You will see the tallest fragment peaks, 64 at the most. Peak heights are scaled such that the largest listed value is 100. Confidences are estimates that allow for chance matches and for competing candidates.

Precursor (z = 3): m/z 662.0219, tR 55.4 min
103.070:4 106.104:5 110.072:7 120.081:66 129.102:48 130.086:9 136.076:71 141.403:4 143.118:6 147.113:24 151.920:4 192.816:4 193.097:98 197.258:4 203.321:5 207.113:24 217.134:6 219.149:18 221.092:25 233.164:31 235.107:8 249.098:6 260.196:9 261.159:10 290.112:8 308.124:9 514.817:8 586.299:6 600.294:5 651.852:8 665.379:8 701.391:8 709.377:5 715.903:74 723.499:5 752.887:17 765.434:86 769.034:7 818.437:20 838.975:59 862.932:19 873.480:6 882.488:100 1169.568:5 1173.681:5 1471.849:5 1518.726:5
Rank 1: GYSFVTTAEREIVRDIK
Chance of being right: 99%
Modified residues: none
Elemental formula: C88H142N24O28
Monoisotopic mass: 1983.0425 Da
Precursor error: +0.7 ppm
Backbone bonds with an ion: 8 of 16
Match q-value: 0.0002
Observed mass: 1983.044 Da
Order taken from the database: G1-Y2, T7-E9, R10-D15
Annotation: 120.081 Imm-F; 129.102 y1-H2O; 130.086 y1-NH3; 136.076 Imm-Y; 147.113 y1; 193.097 a2; 207.113 internal SF-CO; 221.092 b2; 235.107 internal SF; 260.196 y2; 290.112 b3-H2O; 308.124 b3; 514.817 y8++; 665.379 y11++; 715.903 y12++; 765.434 y13++; 838.975 y14++; 862.932 b15++; 873.480 y15-H2O++; 882.488 y15++

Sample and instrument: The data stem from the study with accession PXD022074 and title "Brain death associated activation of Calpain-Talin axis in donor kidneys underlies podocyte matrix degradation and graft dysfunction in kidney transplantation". Origin (species): Homo sapiens. The sample: run type: fraction series; material: kidney cortex biopsy, pooled; fraction: gel slice 15. Digestion protease: trypsin. Spectra from Q Exactive HF.